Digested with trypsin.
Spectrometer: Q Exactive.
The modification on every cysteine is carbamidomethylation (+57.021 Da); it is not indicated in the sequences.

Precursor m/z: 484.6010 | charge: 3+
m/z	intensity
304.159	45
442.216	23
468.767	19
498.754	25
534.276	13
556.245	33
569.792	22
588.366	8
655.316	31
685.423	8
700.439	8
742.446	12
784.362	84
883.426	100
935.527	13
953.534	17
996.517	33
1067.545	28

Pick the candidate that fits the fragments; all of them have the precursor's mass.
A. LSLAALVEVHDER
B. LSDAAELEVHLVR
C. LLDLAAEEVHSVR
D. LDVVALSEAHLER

LSLAALVEVHDER (A).

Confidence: 0.99
Explained peaks:
y2	304.16
y7^2+	442.22
y8^2+	498.75
y9^2+	534.28
y4	556.25
y10^2+	569.79
y5	655.32
y6	784.36
y7	883.43
y8	996.52
y9	1067.55